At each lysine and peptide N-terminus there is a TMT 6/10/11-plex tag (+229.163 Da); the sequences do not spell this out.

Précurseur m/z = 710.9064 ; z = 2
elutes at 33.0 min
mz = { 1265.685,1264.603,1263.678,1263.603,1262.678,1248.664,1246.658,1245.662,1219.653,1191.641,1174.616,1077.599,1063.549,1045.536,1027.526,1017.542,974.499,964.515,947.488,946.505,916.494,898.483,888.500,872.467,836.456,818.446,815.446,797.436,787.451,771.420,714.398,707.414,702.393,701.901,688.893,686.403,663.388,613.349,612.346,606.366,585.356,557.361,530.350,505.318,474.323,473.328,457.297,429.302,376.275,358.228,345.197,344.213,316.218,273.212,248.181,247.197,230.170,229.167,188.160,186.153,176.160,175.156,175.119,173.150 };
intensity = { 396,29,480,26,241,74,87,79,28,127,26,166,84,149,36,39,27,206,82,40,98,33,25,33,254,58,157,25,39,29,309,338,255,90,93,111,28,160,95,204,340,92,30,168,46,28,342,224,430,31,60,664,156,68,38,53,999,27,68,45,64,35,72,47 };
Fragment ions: 230.17 intact tag, 316.22 a(1), 344.21 b(1), 376.28 y(1), 429.30 a(2), 457.30 b(2), 505.32 y(2), 557.36 a(3), 585.36 b(3), 606.37 y(3), 686.40 a(4), 701.90 prec-H2O++, 702.39 prec-NH3++, 707.41 y(4), 714.40 b(4), 787.45 a(5), 797.44 b(5)-H2O, 815.45 b(5), 818.45 y(5)-H2O, 836.46 y(5), 888.50 a(6), 898.48 b(6)-H2O, 916.49 b(6), 946.51 y(6)-H2O, 947.49 y(6)-NH3, 964.52 y(6), 1017.54 a(7), 1027.53 b(7)-H2O, 1045.54 b(7), 1077.60 y(7)
Possible identities: {"NLQETTEK": "99%"}
Molecular formula: C55[13C]8H107N13[15N]2O21 | Monoisotopic mass: 1419.7975 Da | Explained intensity: 68% | Backbone bonds with an ion: 7 of 7 | From protein: Myosin heavy chain-like, isoform B (Mhcl, Q8INC3) | Residues: 1467-1474 | Protein's organism: Drosophila melanogaster | Observed mass: 1419.798 Da | Residues whose order the peaks leave open: none

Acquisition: Sample species: Drosophila melanogaster. Sample details: run type: fraction series; strain: w1118; material: thorax (skeletal muscle), male; mixed conditions: age 1 week and 8 weeks; fraction: 9. Protease: trypsin. Mass spectrometer Orbitrap Fusion, fragmentation HCD.